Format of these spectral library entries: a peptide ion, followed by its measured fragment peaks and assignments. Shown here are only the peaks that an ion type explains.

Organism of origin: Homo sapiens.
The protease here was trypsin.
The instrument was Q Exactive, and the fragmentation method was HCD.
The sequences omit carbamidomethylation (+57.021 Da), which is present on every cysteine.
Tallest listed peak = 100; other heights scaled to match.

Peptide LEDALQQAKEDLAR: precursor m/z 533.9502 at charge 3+
101.071|12 imm(Q)
102.055|19 imm(E)
159.077|24 int DA-CO
175.119|22 y1
187.071|30 int DA
214.155|8 int LQ-CO
215.139|100 a2
242.150|15 int LQ
243.134|39 b2
245.077|6 int ED
246.156|8 y2
257.125|5 int QQ
298.104|6 int EDA-H2O
300.155|15 int DAL
316.114|22 int EDA
358.160|12 b3
359.240|33 y3
401.202|6 a4
428.214|5 int DALQ
429.197|7 b4
456.749|9 y8-H2O^2+
457.242|7 y4-NH3
474.267|14 y4
520.779|22 y9-H2O^2+
521.271|34 y9-NH3^2+
529.784|11 y9^2+
586.326|30 y10^2+
603.310|29 y5
621.844|31 y11^2+
670.845|11 y12-NH3^2+
679.358|84 y12^2+
731.405|37 y6
734.873|16 y13-H2O^2+
735.373|17 y13-H2O^2+ 13C
743.879|30 y13^2+
802.443|51 y7
912.491|9 y8-H2O
913.475|21 y8-NH3
930.501|59 y8
1041.534|20 y9-NH3
1058.557|32 y9
Match confidence: confident

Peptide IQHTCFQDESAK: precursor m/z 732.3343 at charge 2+
102.056|6 imm(E)
110.072|100 imm(H)
129.102|45 y1-H2O
130.087|27 y1-NH3
147.113|47 y1
200.140|8 y2-H2O
218.150|30 y2
221.104|8 int HT-H2O
225.124|21 b2-NH3
239.114|32 int HT
242.150|30 b2
266.126|6 int QH
305.182|36 y3
361.199|12 b3-H2O
379.209|44 b3
416.214|13 y4-H2O
434.225|40 y4
480.257|12 b4
549.250|20 y5
602.757|77 y10-H2O^2+
611.763|83 y10^2+
640.289|6 b5
666.787|33 y11-H2O^2+
677.311|9 y6
723.328|28 precursor-H2O^2+
824.378|32 y7
915.413|7 b7
984.410|61 y8
1067.441|6 y9-H2O
1085.459|91 y9
1159.487|8 b9
1204.506|17 y10-H2O
1222.517|80 y10
1246.518|6 b10
Match confidence: confident